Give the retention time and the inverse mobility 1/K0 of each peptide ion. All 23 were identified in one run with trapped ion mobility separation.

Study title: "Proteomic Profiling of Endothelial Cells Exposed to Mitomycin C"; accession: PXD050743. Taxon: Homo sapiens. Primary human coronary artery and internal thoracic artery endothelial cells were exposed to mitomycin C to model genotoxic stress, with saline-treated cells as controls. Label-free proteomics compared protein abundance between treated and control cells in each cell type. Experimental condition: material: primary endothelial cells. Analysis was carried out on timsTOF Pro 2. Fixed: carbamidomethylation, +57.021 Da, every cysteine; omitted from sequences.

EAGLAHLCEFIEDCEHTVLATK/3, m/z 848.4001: 55.3 min, 1/K0 1.034
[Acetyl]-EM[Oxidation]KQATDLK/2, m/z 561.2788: 13.8 min, 1/K0 0.891
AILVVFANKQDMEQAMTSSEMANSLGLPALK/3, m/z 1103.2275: 59.6 min, 1/K0 1.283
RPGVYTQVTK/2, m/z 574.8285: 8.9 min, 1/K0 0.892
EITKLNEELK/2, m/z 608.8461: 16.2 min, 1/K0 0.931
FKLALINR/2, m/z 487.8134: 30.8 min, 1/K0 0.833
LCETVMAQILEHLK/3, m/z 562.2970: 57.1 min, 1/K0 0.849
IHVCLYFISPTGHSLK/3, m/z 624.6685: 41.3 min, 1/K0 0.905
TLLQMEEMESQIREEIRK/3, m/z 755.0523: 45.3 min, 1/K0 0.942
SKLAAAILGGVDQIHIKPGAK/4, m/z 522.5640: 38.6 min, 1/K0 0.831
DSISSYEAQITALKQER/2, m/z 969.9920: 35.2 min, 1/K0 1.136
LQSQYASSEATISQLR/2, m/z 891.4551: 25.7 min, 1/K0 1.089
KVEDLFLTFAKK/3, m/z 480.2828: 39.2 min, 1/K0 0.773
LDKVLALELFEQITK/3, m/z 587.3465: 60.6 min, 1/K0 0.805
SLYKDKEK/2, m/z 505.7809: 4.1 min, 1/K0 0.829
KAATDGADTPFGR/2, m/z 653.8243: 11.9 min, 1/K0 0.941
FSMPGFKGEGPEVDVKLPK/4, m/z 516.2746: 41.9 min, 1/K0 0.855
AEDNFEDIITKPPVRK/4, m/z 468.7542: 29.6 min, 1/K0 0.726
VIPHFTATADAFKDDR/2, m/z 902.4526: 27.2 min, 1/K0 1.178
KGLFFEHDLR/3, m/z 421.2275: 24.0 min, 1/K0 0.751
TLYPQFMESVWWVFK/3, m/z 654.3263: 63.6 min, 1/K0 0.906
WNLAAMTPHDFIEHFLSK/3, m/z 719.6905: 60.5 min, 1/K0 0.915
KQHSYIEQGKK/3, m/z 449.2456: 4.1 min, 1/K0 0.729